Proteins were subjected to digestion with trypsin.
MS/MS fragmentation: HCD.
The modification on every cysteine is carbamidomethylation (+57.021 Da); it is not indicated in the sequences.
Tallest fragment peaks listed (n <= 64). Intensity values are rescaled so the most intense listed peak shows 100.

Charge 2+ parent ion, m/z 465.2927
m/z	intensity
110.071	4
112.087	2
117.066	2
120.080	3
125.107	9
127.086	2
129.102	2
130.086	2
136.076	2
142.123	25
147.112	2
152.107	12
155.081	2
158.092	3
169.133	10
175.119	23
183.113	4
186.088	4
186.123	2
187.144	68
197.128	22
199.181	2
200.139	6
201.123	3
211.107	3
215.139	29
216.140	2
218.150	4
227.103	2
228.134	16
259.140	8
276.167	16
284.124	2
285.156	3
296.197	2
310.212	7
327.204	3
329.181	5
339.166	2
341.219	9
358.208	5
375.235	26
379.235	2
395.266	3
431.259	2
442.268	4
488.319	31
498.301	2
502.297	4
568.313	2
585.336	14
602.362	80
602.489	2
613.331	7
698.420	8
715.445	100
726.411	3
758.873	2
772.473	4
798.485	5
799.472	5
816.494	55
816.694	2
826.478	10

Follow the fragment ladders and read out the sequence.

With m/z 465.2927 and charge 2+, the precursor has a neutral mass of 928.571 Da.

y series | from C-terminus | start H2O + H+ (19.018):
y1 175.119: +156.101 = R
y2 276.167: +101.048 = T
y3 375.235: +99.068 = V
y4 488.319: +113.084 = L/I
y5 602.362: +114.043 = N
y6 715.445: +113.083 = L/I
y7 816.494: +101.049 = T
Last y -> MH+ (whole peptide): 113.08 = L/I

The b ladder begins at 1.007 (a proton) and is read from the N-terminus:
b2 215.139: +214.132 = possibly L/I + T
b4 442.268: +227.129 = possibly A + R, or L/I + N, or Q + V

Result: LTLNLVTR, 928.571 Da (calculated). The masses do not tell L from I, so that choice is not read from the ladders.

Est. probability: 0.99
Fragment matches: y1 at 175.12, y2 at 276.17, y3 at 375.24, y4 at 488.32, y5 at 602.36, y6 at 715.45, y7 at 816.49, b2 at 215.14, b4 at 442.27, y1-NH3 at 158.09, y2-NH3 at 259.14, y3-NH3 at 358.21, y5-NH3 at 585.34, y6-NH3 at 698.42, y7-H2O at 798.49, y7-NH3 at 799.47, b2-H2O at 197.13, b3-H2O at 310.21, a2 at 187.14, internal VT-H2O at 183.11, internal LN-CO at 200.14, internal VT at 201.12, internal LN at 228.13, internal NLV at 327.20, internal TLN at 329.18, internal LNL at 341.22, Imm-R-NH3 at 112.09, b2 13C at 216.14